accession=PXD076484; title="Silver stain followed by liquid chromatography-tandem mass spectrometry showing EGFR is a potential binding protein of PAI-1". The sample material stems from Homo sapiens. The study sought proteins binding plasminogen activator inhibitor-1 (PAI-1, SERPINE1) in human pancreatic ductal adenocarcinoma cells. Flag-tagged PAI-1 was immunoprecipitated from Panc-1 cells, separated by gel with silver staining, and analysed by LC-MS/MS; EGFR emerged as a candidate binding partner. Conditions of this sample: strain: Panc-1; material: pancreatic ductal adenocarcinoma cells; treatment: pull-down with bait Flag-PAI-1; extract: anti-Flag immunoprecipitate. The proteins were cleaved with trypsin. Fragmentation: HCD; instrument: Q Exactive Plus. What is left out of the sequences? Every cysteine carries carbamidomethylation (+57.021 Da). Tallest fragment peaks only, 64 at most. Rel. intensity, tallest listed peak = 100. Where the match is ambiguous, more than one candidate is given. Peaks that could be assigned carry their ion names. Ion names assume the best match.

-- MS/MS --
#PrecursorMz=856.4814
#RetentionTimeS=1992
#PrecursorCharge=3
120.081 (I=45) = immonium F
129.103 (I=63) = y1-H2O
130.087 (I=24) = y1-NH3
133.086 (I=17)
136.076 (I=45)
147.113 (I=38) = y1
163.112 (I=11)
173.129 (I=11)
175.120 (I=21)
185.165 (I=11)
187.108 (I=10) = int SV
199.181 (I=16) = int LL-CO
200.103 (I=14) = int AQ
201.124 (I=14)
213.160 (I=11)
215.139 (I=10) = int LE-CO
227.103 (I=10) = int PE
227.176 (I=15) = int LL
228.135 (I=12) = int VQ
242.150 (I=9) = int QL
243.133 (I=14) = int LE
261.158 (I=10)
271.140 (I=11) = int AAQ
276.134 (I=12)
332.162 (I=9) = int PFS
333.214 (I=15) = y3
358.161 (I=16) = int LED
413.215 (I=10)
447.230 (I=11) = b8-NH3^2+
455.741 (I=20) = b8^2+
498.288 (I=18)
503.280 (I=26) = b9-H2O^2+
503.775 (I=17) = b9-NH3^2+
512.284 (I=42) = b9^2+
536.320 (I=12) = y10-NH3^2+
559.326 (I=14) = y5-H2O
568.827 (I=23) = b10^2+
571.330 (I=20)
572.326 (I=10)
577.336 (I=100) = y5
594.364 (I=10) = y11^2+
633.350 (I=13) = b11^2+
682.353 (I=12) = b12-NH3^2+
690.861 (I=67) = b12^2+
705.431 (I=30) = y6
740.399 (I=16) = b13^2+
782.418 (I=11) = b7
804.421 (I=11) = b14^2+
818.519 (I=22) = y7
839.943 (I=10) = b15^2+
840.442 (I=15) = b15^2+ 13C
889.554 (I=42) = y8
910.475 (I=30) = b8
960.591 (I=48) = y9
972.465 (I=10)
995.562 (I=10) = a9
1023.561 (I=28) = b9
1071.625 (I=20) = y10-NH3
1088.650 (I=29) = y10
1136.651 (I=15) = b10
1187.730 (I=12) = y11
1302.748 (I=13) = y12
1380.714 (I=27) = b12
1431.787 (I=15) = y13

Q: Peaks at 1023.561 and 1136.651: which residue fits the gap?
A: The match is leucine or isoleucine (L/I): gap 113.090, residue mass 113.084.

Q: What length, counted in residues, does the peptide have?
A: Length: 23 residues.

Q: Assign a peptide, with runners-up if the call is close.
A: EKRPEAAQLLEDVQAALKPFSVK
Confidence: 0.99

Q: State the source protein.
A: Cysteine--tRNA ligase, cytoplasmic (CARS1, P49589), residues 117 to 139.

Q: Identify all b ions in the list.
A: b7, b8, b9, b10, b11, b12, b13, b14 and b15.